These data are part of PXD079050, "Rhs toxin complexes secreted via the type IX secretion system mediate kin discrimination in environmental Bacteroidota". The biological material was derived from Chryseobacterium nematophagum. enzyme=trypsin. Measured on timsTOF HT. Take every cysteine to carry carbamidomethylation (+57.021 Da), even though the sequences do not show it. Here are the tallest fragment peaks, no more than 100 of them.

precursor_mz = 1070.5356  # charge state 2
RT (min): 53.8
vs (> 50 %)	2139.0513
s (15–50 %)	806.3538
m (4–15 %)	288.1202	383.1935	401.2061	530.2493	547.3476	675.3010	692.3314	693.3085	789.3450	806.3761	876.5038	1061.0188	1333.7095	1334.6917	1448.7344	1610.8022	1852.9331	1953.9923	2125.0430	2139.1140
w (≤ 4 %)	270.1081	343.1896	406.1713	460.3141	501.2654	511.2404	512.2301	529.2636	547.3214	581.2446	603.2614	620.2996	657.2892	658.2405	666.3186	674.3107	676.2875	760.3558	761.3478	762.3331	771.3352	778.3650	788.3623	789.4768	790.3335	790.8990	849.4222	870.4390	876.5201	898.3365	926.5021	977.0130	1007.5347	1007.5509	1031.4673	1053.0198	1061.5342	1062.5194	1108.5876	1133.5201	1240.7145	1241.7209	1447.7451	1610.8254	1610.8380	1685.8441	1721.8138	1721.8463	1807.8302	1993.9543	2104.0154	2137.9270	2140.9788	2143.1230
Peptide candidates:
1) DATLQYNPQ[Deamidated]TMSELSTLVK (90%)
PTMs: deamidation on Q9
Elemental formula: C92H150N22O34S
Share of listed intensity explained: 34%
Neutral mass: 2139.057 Da
Labelled peaks: 270.1081 = b3-H2O, 288.1202 = b3, 383.1935 = b4-H2O, 401.2061 = b4, 406.1713 = QYN internal, 460.3141 = y4, 501.2654 = a5, 512.2301 = b5-NH3, 529.2636 = b5, 547.3476 = y5, 674.3107 = b6-H2O, 675.3010 = b6-NH3, 692.3314 = b6, 788.3623 = b7-H2O, 789.3450 = b7-NH3, 789.4768 = y7, 806.3761 = b7, 870.4390 = y15²⁺, 876.5038 = y8, 1007.5509 = y9, 1061.5342 = parent-H2O²⁺, 1108.5876 = y10, 1133.5201 = b10, 1334.6917 = y12, 1448.7344 = y13, 1721.8463 = y15-H2O, 1852.9331 = y16, 1953.9923 = y17, 1993.9543 = b18